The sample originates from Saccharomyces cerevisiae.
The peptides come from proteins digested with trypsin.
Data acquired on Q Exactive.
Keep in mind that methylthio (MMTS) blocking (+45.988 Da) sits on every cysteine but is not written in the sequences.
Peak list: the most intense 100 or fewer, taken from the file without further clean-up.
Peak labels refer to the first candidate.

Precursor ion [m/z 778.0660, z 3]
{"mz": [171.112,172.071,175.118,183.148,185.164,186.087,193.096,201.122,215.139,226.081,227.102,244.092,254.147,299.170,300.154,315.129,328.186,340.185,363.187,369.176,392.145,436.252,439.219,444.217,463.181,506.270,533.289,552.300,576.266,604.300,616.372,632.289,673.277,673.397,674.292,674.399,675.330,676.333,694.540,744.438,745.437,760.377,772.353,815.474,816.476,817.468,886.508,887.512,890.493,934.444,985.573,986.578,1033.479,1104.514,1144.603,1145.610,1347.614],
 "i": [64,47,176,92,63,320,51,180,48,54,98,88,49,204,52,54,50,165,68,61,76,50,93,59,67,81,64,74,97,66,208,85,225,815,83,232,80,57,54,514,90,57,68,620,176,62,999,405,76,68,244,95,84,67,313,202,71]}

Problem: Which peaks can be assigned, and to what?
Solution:
mz,ion
886.508,y_9
673.397,y_6
815.474,y_8
744.438,y_7
887.512,y_9 isotope
186.087,int(AN)
985.573,y_10
674.399,y_6 isotope
616.372,y_5
816.476,y_8 isotope
175.118,y_1
576.266,b_5
986.578,y_10 isotope
745.437,y_7 isotope
244.092,int(NE)
1033.479,b_10
675.330,b_6
392.145,int(DEF)
1347.614,b_13
1104.514,b_11
463.181,int(ADEF)
171.112,int(VA)
676.333,b_6 isotope
315.129,int(ANE)
226.081,int(NE-H2O)
300.154,b_3
215.139,int(TI)

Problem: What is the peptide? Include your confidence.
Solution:
* IADEFVSDGVANEVAAAGINTIR, 0.99

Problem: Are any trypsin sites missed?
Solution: Missed sites: 0.

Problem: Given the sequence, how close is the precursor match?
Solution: theoretical_mz=778.0642; error=+2.4 ppm.

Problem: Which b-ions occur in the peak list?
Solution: b3, b5, b6, b10, b11 and b13.

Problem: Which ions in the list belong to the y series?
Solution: y1, y5, y6, y7, y8, y9 and y10.